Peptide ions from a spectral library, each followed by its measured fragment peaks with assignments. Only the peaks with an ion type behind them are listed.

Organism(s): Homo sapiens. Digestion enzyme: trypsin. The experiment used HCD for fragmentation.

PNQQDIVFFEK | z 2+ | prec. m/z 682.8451
#1 101.071  16 imm(Q)
#2 102.055  13 imm(E)
#3 120.080  70 imm(F)
#4 129.102  36 y(1)-H2O
#5 130.087  23 y(1)-NH3
#6 147.113  57 y(1)
#7 184.108  35 a(2)
#8 195.076  11 b(2)-NH3
#9 212.103  100 b(2)
#10 243.110  15 NQ internal
#11 258.145  42 y(2)-H2O
#12 276.155  60 y(2)
#13 295.144  11 FF internal
#14 312.166  13 a(3)
#15 340.161  46 b(3)
#16 423.225  49 y(3)
#17 451.199  12 b(4)-NH3
#18 468.220  19 b(4)
#19 570.292  68 y(4)
#20 583.247  40 b(5)
#21 669.360  48 y(5)
#22 674.334  20 prec-NH3^2
#23 696.332  26 b(6)
#24 782.437  22 y(6)
#25 795.402  23 b(7)
#26 897.469  38 y(7)
#27 1025.526  40 y(8)
#28 1153.590  38 y(9)
#29 1267.634  43 y(10)
Match probability: 99%

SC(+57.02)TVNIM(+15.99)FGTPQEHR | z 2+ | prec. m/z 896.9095
#1 110.072  11 imm(H)
#2 175.119  41 y(1)
#3 200.140  8 NI-CO internal
#4 201.124  8 TV internal
#5 228.135  7 NI internal
#6 240.098  19 QE-H2O internal
#7 248.071  37 b(2)
#8 258.109  42 QE internal
#9 312.178  37 y(2)
#10 315.167  17 TVN internal
#11 331.108  49 b(3)-H2O
#12 349.118  42 b(3)
#13 375.170  7 NIM(+15.99) internal
#14 430.176  35 b(4)-H2O
#15 441.223  13 y(3)
#16 448.186  13 b(4)
#17 544.219  10 b(5)-H2O
#18 545.202  17 b(5)-NH3
#19 562.229  20 b(5)
#20 616.301  7 y(10)^2
#21 657.303  7 b(6)-H2O
#22 658.289  7 b(6)-NH3
#23 666.333  100 y(5)
#24 673.323  10 y(11)^2
#25 675.315  24 b(6)
#26 767.382  17 y(6)
#27 773.377  8 y(13)^2
#28 824.402  69 y(7)
#29 864.912  23 prec-CH4SO^2
#30 888.402  16 prec-NH3^2
#31 971.471  68 y(8)
#32 1054.508  56 y(9)-CH4SO
#33 1118.506  68 y(9)
#34 1167.594  20 y(10)-CH4SO
#35 1231.588  24 y(10)
#36 1281.635  33 y(11)-CH4SO
#37 1345.634  40 y(11)
#38 1444.705  9 y(12)
Match probability: 99%

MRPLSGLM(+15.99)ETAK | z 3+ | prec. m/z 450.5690
#1 129.103  13 y(1)-H2O
#2 130.087  8 y(1)-NH3
#3 147.113  15 y(1)
#4 218.150  11 y(2)
#5 271.123  27 b(2)-NH3
#6 288.149  19 b(2)
#7 293.163  8 b(5)^2
#8 312.668  7 b(6)-H2O^2
#9 319.198  18 y(3)
#10 321.673  5 b(6)^2
#11 354.683  6 y(6)^2
#12 378.133  5 M(+15.99)ET internal
#13 429.237  9 prec-CH4SO^3
#14 430.231  14 y(4)-H2O
#15 448.241  25 y(4)
#16 470.294  16 a(4)
#17 498.287  29 b(4)
#18 531.279  40 y(5)-CH4SO
#19 557.326  8 a(5)
#20 567.304  5 b(5)-H2O
#21 585.319  13 b(5)
#22 595.276  74 y(5)
#23 609.828  7 y(11)^2
#24 624.325  9 b(6)-H2O
#25 642.340  100 b(6)
#26 701.383  11 y(7)-CH4SO
#27 708.359  8 y(6)
#28 727.429  10 a(7)
#29 755.425  23 b(7)
#30 765.383  17 y(7)
#31 788.414  8 y(8)-CH4SO
#32 852.413  8 y(8)
Match probability: 99%